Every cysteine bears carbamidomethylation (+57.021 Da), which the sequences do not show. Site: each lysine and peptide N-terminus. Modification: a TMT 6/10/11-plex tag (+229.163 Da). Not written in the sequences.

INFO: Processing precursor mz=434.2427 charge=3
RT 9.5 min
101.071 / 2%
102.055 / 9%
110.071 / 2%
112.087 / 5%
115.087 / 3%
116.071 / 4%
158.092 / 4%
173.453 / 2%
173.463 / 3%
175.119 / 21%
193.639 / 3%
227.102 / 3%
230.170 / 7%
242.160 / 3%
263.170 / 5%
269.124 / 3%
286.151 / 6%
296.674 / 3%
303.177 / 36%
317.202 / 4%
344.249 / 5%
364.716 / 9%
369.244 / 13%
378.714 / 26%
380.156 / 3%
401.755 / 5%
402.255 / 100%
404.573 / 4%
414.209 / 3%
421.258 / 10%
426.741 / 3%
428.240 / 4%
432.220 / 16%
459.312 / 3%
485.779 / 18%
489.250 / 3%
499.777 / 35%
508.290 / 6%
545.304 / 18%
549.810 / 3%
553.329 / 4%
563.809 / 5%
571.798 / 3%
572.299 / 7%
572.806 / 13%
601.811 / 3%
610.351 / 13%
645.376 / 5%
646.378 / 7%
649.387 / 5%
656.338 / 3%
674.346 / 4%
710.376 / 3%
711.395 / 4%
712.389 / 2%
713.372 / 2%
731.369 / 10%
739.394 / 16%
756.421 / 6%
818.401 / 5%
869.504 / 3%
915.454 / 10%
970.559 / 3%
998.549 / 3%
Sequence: RPSGELEQR, probability 99%
PTMs: only the fixed ones; Theoretical neutral mass: 1299.7098 Da; Error: -2.7 ppm; Matched intensity: 51%; From protein: Outer dynein arm-docking complex subunit 4 (ODAD4, Q96NG3); Position in protein: 614-622; Species: Homo sapiens; Order taken from the database: none
Interpreted peaks:
y2 303.177
b7^2 499.777
b5^2 378.714
y1 175.119
y4 545.304
b5-17 739.394
y3 432.220
b4-17 610.351
y8 915.454
y6 731.369
Imm-E 102.055
whole tag 230.170
b5 756.421
y2-17 286.151
Imm-R-17 112.087
b8^2 563.809
y7 818.401
b3-17 553.329
y5 674.346
prec-18^3 428.240
y1-17 158.092
b1^2 193.639
y3-18 414.209
b7 998.549
b6 869.504
b6-17^2 426.741
y5-18 656.338
a7 970.559
Imm-Q 101.071

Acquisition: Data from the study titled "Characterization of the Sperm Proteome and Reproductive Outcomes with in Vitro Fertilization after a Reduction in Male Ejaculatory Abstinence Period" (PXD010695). The sample was sourced from Homo sapiens. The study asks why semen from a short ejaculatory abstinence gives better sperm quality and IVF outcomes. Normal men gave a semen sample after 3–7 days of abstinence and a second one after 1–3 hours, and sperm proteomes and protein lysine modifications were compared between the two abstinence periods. Experimental condition: material: sperm from semen; clinical group: normal. Protein cleavage by trypsin. Spectra from Orbitrap Fusion, fragmentation method HCD.